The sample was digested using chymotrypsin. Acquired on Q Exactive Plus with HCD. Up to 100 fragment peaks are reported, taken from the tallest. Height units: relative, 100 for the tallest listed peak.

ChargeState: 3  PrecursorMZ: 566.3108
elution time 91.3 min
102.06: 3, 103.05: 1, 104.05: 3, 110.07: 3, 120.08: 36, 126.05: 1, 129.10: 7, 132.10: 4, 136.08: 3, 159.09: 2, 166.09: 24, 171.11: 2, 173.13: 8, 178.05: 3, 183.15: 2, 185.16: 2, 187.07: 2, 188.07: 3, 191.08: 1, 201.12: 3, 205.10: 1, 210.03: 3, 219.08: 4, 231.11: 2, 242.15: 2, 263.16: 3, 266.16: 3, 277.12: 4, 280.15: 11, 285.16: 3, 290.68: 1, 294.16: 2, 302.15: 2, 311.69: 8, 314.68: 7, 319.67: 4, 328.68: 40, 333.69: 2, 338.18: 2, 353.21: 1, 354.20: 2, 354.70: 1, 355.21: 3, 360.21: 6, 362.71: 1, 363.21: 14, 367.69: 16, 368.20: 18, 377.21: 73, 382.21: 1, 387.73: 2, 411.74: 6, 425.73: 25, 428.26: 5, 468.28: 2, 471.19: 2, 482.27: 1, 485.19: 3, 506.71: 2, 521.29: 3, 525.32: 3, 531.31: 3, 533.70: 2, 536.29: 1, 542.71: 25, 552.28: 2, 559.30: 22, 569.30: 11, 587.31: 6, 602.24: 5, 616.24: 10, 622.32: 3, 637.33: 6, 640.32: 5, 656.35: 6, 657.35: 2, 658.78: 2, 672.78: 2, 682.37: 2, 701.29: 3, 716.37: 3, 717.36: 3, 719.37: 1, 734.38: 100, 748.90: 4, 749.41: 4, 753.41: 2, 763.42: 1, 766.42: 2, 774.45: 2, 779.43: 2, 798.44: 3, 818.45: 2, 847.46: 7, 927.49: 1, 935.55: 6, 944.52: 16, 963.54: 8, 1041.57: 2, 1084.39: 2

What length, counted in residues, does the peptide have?
15 residues in total.

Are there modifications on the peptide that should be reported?
No, none.

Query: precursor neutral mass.
Result 1695.911 Da; calc: (m/z − 1.00728) × 3.

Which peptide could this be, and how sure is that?
SLARMPPPLPTRVDF, 0.99

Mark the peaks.
- 104.05: M immonium
- 120.08: F immonium
- 166.09: y1
- 173.13: a2
- 201.12: b2
- 280.15: b5++
- 319.67: b6-H2O++
- 328.68: b6++
- 355.21: internal-PTR
- 367.69: y6++
- 368.20: b7-H2O++
- 377.21: b7++
- 425.73: b8++
- 428.26: b4
- 482.27: b9++
- 521.29: y9++
- 531.31: a5
- 536.29: y4
- 559.30: b5
- 569.30: internal-PTRVD
- 637.33: y5
- 656.35: b6
- 716.37: y6-H2O
- 717.36: y6-NH3
- 734.38: y6
- 748.90: y13++
- 749.41: y13++ M+1
- 753.41: b7
- 766.42: b14++
- 847.46: y7
- 927.49: y8-NH3
- 935.55: a9
- 944.52: y8
- 963.54: b9
- 1041.57: y9

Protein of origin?
Glial fibrillary acidic protein (GFAP, P14136), residues 38 to 52.

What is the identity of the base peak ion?
m/z 734.38, ion y6, the last 6 residues (PTRVDF), charge 1+.

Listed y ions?
y1, y4, y5, y6, y7, y8, y9 and y13.